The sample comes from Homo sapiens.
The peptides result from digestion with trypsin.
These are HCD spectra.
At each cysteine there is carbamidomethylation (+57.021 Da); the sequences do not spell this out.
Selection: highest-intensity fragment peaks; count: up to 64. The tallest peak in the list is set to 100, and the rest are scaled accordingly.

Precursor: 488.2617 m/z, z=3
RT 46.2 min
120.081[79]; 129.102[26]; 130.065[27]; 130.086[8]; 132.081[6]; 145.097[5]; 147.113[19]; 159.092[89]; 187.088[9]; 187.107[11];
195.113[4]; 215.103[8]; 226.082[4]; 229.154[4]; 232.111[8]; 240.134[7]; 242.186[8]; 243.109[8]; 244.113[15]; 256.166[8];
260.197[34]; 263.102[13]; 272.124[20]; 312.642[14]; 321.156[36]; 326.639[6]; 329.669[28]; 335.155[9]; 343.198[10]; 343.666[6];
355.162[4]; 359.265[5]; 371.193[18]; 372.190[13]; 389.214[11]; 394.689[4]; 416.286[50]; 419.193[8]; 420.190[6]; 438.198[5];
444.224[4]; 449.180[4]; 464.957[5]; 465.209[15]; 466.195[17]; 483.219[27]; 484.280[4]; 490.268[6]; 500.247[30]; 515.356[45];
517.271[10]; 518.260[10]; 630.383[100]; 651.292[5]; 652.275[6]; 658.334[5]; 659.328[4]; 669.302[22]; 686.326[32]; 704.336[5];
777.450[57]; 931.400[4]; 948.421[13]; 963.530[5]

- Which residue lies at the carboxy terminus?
  K, that is, lysine.

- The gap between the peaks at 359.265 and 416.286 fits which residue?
  The interval measures 57.021 and matches glycine (G), residue mass 57.021.

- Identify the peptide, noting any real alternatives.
  KENQWFDVGVIK
Conf.: 0.99
Other possibilities: -

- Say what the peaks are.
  {"120.081": "F immonium", "129.102": "y1-H2O", "130.086": "y1-NH3", "147.113": "y1", "159.092": "W immonium", "187.107": "internal DV-CO", "215.103": "internal DV", "240.134": "b2-H2O", "242.186": "y2-H2O", "243.109": "internal NQ", "256.166": "internal VGV", "260.197": "y2", "263.102": "internal FD", "272.124": "internal DVG", "335.155": "b5-NH3++", "343.666": "b5++", "355.162": "b3-NH3", "359.265": "y3", "371.193": "internal DVGV", "372.190": "b3", "416.286": "y4", "419.193": "internal FDVG", "449.180": "internal WFD", "483.219": "b4-NH3", "500.247": "b4", "515.356": "y5", "630.383": "y6", "658.334": "a5", "659.328": "y11-NH3++", "669.302": "b5-NH3", "686.326": "b5", "777.450": "y7", "931.400": "b7-NH3", "948.421": "b7", "963.530": "y8"}

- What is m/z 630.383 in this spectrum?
  m/z 630.383 = y6; the last 6 residues (DVGVIK), charge 1+.